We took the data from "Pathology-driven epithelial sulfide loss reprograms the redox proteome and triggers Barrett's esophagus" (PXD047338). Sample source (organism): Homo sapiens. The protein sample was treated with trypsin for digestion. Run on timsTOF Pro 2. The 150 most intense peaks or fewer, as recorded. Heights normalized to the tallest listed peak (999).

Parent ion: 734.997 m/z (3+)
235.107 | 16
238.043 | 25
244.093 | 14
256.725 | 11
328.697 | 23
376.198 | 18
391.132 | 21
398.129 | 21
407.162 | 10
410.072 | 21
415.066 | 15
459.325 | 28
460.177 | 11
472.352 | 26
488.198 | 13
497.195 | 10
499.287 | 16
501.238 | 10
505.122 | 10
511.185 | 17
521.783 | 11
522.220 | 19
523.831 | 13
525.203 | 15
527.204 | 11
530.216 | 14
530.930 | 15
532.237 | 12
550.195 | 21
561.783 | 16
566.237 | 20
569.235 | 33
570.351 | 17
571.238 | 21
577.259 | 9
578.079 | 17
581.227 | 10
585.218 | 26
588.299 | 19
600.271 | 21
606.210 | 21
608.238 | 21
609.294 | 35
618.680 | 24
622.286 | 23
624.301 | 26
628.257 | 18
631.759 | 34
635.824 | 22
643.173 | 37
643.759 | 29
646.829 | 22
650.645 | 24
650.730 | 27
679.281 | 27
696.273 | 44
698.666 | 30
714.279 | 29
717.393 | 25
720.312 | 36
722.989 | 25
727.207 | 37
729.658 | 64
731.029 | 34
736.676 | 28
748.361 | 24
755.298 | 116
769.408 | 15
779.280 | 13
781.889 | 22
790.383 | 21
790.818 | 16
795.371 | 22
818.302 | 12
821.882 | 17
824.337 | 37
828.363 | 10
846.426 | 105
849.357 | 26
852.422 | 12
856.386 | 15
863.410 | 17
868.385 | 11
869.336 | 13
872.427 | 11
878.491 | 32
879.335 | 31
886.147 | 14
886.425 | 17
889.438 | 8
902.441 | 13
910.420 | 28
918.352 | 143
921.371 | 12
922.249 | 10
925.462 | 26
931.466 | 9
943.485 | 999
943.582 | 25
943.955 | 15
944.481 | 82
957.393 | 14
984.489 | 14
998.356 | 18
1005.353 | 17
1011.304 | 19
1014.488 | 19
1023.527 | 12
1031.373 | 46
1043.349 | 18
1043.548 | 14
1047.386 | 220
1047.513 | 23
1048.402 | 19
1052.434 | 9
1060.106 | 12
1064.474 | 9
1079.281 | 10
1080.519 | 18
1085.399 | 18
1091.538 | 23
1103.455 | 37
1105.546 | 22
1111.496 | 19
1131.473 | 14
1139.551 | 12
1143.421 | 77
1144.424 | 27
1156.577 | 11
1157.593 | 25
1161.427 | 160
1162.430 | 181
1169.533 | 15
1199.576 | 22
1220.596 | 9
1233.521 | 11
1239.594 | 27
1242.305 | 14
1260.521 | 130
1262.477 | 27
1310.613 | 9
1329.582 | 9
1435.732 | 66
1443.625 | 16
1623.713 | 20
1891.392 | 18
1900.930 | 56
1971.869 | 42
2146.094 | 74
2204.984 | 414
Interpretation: SSEHENAYENVPEEEGKVR
Reliability: 0.90
Close rivals: none
PTMs: none; Elemental formula: C91H139N27O37; Theoretical neutral mass: 2201.9825 Da; Intensity explained: 43%; Protein match: PDZK1-interacting protein 1 (PDZK1IP1, Q13113); Protein positions: 92-110; Organism: Homo sapiens; Precursor neutral mass: 2201.969 Da; Stretches of unproven order: S1-A7, E14-R19
Explained peaks: 717.393 [y6], 846.426 [y7], 943.485 [y8], 521.783 [y9++], 1156.577 [y10], 755.298 [b7], 918.352 [b8], 1047.386 [b9], 1161.427 [b10], 581.227 [b10++], 1260.521 [b11], 679.281 [b12++], 925.462 [y8-H2O], 1139.551 [y10-NH3], 1143.421 [b10-H2O], 235.107 [AY internal], 244.093 [EN internal], 944.481 [y8 iso1], 1144.424 [b10-H2O iso1], 1162.430 [b10 iso1]